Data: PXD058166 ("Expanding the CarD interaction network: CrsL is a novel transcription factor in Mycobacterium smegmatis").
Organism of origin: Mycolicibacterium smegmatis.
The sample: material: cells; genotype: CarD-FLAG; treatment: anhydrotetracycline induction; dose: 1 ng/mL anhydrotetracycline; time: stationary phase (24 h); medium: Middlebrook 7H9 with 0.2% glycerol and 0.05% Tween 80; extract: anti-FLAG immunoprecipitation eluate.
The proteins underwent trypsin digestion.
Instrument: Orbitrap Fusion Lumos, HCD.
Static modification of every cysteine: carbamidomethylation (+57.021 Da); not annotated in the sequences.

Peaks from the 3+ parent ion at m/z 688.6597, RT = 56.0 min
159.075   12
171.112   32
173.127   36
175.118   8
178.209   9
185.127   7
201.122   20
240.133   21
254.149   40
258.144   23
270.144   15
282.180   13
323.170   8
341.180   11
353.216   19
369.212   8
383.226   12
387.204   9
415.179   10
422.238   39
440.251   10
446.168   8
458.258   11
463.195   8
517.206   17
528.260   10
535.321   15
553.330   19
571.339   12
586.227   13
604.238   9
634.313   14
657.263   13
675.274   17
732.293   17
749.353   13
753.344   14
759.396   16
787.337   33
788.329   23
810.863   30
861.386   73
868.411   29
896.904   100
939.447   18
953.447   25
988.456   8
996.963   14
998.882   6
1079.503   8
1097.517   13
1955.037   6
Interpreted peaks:
| m/z | ion |
|---|---|
| 159.08 | b_2 |
| 173.13 | internal SL-CO |
| 175.12 | y_1 |
| 185.13 | internal LA |
| 201.12 | internal SL |
| 254.15 | b_3-H2O |
| 634.31 | y_5 |
| 810.86 | y_14++ |
| 861.39 | y_15++ |
| 868.41 | y_7 |
| 896.90 | y_16++ |
| 939.45 | y_8 |
| 953.45 | y_17++ |
| 988.46 | y_18-NH3++ |
| 996.96 | y_18++ |
| 1079.50 | y_10-H2O |
| 1097.52 | y_10 |
Putative IDs:
#1 ASLATDSWLSAASFQETTR, carrying a sodium ion in place of a proton (+21.982 Da) at an undetermined site - good
Protein: DNA-directed RNA polymerase subunit beta' (rpoC, A0QS66)